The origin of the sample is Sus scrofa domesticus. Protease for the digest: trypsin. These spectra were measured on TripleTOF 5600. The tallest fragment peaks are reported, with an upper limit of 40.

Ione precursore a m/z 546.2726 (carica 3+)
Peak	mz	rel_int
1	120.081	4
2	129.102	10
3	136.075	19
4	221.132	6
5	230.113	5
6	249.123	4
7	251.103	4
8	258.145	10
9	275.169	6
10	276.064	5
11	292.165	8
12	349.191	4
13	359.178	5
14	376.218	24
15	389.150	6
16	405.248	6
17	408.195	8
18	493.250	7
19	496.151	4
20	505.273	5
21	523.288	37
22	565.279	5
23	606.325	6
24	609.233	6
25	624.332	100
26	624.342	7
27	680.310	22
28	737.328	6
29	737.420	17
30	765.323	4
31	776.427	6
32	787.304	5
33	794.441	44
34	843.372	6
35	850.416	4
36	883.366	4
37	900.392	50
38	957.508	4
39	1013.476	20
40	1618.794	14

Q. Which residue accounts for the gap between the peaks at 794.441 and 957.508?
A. A gap of 163.067 fits tyrosine (Y), residue mass 163.063.

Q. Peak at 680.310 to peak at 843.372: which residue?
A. A difference of 163.062 is observed; it matches tyrosine (Y), residue mass 163.063.

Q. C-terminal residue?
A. K, lysine.

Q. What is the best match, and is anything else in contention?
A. YKIC[+57.0215]DYGLTFTQK
Est. probability: 99%

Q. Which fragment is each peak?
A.
  120.081 immonium F
  129.102 y1-H2O+
  136.075 immonium Y
  230.113 internal TQ
  249.123 internal TF
  258.145 y2-NH3+
  275.169 y2+
  276.064 internal C[+57.0215]D
  292.165 b2+
  376.218 y3+
  389.150 internal IC[+57.0215]D
  405.248 b3+
  496.151 internal C[+57.0215]DYG
  505.273 y4-H2O+
  523.288 y4+
  565.279 b4+
  606.325 y5-H2O+
  624.332 y5+
  680.310 b5+
  737.420 y6+
  776.427 y7-H2O+
  794.441 y7+
  843.372 b6+
  883.366 b7-NH3+
  900.392 b7+
  957.508 y8+
  1013.476 b8+

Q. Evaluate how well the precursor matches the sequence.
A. theoretical_mz=546.2728; error=-0.4 ppm.